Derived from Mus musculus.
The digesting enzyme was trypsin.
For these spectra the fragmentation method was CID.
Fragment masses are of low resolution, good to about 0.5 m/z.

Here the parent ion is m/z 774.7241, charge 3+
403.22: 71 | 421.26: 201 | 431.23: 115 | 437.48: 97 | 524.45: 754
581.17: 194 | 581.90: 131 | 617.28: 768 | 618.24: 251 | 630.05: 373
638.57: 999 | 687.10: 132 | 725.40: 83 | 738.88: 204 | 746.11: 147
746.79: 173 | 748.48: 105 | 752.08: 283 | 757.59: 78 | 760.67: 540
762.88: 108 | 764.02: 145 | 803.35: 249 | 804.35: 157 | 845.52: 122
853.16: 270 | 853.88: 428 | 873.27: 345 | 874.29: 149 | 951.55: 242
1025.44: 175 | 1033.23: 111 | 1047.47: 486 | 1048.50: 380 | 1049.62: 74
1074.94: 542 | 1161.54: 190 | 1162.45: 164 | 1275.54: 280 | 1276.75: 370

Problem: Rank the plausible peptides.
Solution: [+229.1629]-ELC[+57.0215]QLC[+57.0215]QNPFGEPVFVR, very strong, 99%

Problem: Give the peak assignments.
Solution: 403.22 (y3-H2O), 421.26 (y3), 524.45 (y9++), 581.17 (y10++ or b7++), 617.28 (y5), 618.24 (y5 iso1), 638.57 (b8++), 687.10 (b9++), 725.40 (y12++), 760.67 (b10++), 803.35 (y7), 804.35 (y7 iso1), 853.88 (b12++), 873.27 (b5), 874.29 (b5 iso1), 951.55 (b14++), 1025.44 (b15++), 1047.47 (y9), 1048.50 (y9 iso1), 1074.94 (b16++), 1161.54 (b7 or y10), 1275.54 (b8)

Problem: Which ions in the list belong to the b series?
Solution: b5, b8, b9, b10, b12, b14, b15 and b16.

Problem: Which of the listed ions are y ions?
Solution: y3, y5, y7, y9 and y12.

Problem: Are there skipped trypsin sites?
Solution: No missed cleavages.

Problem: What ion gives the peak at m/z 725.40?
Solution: m/z 725.40: y12++, the last 12 residues (CQNPFGEPVFVR), charge 2+.